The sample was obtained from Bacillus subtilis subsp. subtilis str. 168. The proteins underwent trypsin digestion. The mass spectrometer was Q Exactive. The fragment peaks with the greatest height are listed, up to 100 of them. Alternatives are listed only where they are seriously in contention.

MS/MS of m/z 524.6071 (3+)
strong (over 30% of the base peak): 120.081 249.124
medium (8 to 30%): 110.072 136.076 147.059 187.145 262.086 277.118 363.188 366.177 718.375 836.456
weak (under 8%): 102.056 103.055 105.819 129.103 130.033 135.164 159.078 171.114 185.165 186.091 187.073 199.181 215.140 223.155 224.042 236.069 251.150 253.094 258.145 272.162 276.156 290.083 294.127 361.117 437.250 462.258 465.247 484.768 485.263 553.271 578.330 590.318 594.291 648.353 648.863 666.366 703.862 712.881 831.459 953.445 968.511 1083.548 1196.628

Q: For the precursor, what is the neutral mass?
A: M = (m/z − 1.00728) × 3 = 1570.799 Da.

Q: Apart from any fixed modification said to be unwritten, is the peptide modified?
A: No reportable modification.

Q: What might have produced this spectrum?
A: FEVIDHIGAGAVSEK
Est. probability: 99%

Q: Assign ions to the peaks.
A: imm. F = 120.081, a2 = 249.124, y8 = 718.375, b2 = 277.118, imm. H = 110.072, y3 = 363.188, IDH internal = 366.177, y11 = 1083.548, y12 = 1196.628, y1-H2O = 129.103, DH internal = 253.094, y9 = 831.459, HI internal = 251.150, y13^2 = 648.353, VIDH internal = 465.247, y4 = 462.258, y2-H2O = 258.145, y6 = 590.318, imm. E = 102.056, y2 = 276.156, y14-H2O^2 = 703.862, y14^2 = 712.881, IG internal = 171.114, y10^2 = 484.768, y10 = 968.511, HI-CO internal = 223.155

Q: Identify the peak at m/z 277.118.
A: The signal at m/z 277.118 corresponds to b2, namely the first 2 residues (FE), charge 1+.